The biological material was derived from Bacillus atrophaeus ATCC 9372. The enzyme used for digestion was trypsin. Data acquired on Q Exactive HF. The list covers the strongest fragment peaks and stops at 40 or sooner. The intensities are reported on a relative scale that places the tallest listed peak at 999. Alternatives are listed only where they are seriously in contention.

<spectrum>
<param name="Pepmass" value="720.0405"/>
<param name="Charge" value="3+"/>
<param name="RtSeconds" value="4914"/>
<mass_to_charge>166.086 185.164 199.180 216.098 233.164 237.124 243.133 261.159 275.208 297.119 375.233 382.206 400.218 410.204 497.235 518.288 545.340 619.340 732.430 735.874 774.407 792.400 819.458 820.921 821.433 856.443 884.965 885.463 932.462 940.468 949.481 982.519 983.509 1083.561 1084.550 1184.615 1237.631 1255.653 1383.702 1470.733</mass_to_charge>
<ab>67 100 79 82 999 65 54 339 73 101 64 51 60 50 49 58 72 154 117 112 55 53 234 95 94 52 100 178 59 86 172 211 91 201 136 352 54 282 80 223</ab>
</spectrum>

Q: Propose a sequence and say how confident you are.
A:
1) FLEGAGLSQATTYSLTNEKK [0.99]

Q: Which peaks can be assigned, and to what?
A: 275.208 = y2; 518.288 = y4; 619.340 = y5; 732.430 = y6; 819.458 = y7; 982.519 = y8; 1083.561 = y9; 1184.615 = y10; 1255.653 = y11; 1383.702 = y12; 1470.733 = y13; 735.874 = y13^2; 820.921 = y15^2; 856.443 = y16^2; 884.965 = y17^2; 949.481 = y18^2; 261.159 = b2; 1237.631 = y11-18; 940.468 = y18-18^2; 233.164 = a2; 216.098 = internal-SQ; 243.133 = internal-LE; 400.218 = internal-LSQA; 885.463 = y17^2+i

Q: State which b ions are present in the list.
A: b2.

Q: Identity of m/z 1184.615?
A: The peak at m/z 1184.615 is assigned to y10, which represents the last 10 residues (TTYSLTNEKK), charge 1+.

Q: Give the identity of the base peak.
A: The peak at m/z 233.164 comes from a2, that is, the first 2 residues (FL), charge 1+, minus CO.